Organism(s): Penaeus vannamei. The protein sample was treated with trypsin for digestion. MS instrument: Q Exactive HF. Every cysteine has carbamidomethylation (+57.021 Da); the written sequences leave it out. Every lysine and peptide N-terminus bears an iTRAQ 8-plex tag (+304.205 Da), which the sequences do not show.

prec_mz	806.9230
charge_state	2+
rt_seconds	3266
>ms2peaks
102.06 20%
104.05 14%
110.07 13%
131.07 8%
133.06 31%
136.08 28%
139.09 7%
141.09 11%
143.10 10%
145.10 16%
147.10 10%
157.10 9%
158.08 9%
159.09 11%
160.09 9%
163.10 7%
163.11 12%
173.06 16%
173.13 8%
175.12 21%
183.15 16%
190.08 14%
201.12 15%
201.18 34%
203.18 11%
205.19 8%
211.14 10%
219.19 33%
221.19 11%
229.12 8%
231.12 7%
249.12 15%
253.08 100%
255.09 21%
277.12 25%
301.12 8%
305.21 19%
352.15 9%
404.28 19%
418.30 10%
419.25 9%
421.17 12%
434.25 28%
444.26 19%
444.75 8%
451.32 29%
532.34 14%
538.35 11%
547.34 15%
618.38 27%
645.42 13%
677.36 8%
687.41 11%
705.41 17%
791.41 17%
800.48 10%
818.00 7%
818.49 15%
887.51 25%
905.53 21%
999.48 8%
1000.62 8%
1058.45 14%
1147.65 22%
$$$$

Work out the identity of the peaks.
133.06: y_1 +N, 190.08: y_2 +G, 434.25: b_1 +E, 547.34: b_2 +L, 618.38: b_3 +A, 705.41: b_4 +S, 818.49: b_5 +L, 905.53: b_6 +S, 1147.65: b_8 +LE, 173.06: y_2-NH3, 301.12: y_3-H2O, 800.48: b_5-H2O, 887.51: b_6-H2O, 102.06: E immonium

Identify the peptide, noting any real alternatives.
ELASLSLEFEGN
Match confidence: almost certain, 99%